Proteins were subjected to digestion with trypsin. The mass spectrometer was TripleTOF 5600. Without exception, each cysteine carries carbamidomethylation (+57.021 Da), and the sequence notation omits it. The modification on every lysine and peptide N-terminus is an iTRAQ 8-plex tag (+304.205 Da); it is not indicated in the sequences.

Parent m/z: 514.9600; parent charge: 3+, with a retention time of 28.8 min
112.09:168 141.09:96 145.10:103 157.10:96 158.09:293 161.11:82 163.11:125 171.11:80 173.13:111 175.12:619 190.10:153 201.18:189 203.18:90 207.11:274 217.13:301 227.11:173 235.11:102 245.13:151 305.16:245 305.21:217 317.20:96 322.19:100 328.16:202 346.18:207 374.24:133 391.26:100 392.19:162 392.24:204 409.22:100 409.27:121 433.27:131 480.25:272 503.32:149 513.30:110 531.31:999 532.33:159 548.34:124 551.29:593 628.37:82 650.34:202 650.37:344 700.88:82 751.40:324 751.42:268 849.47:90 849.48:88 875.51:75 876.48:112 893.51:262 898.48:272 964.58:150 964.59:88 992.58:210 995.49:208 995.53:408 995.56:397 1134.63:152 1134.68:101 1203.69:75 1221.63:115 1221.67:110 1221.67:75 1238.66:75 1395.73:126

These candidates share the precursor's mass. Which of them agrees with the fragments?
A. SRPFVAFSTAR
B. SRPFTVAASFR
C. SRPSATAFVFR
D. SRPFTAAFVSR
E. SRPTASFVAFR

Answer: B
The b and y ion matches total 6 for A, 14 for B, 7 for C, 8 for D and 7 for E.

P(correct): 0.99
Ion assignments: y1 175.12, y2 322.19, y3 409.22, y4 480.25, y5 551.29, y6 650.37, y7 751.40, y8 898.48, y9 995.53, b1 392.24, b2 548.34, b5 893.51, b6 992.58, b9 1221.67, y1-NH3 158.09, y2-NH3 305.16, y3-NH3 392.19, b2-NH3 531.31, b3-NH3 628.37, b5-H2O 875.51, b5-NH3 876.48, b9-H2O 1203.69, a6 964.59, int. VA 171.11, int. SF-CO 207.11, int. PF-CO 217.13, int. SF 235.11, int. PF 245.13, int. PFT-H2O 328.16, int. PFT 346.18, immonium R-NH3 112.09, tag ion 305.21